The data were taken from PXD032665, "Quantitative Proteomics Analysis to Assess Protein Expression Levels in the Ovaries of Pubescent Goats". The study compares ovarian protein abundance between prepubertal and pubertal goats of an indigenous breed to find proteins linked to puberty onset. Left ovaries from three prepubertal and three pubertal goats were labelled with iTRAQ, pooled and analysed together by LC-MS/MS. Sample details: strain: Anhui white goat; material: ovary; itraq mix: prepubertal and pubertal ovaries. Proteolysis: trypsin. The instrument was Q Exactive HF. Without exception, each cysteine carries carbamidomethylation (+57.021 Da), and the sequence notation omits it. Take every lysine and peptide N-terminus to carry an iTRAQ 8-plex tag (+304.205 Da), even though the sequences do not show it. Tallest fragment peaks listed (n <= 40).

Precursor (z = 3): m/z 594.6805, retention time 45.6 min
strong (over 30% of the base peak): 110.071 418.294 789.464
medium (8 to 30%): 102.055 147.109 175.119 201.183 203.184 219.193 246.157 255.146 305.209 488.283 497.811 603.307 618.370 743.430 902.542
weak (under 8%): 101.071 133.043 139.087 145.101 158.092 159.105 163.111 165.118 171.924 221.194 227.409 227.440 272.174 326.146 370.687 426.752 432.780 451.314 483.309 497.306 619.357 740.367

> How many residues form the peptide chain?
It has 13 residues.

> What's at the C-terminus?
The residue is arginine (R).

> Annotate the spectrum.
y(1) +R (175.119), y(2) +P (272.174), y(5) +SFI (619.357), y(7) +GI (789.464), y(8) +I (902.542), b(1) +L (418.294), b(4) +PNN (743.430), y(1)-NH3 (158.092), y(2)-NH3 (255.146), b(6)-H2O++ (488.283), PNN internal (326.146), imm. H (110.071)

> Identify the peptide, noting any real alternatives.
LPNNHIGISFIPR
ID confidence: 99%

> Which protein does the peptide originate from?
Filamin B (FLNB, A0A452ETD8), residues 1957 to 1969; number of other genes with the same peptide: 8.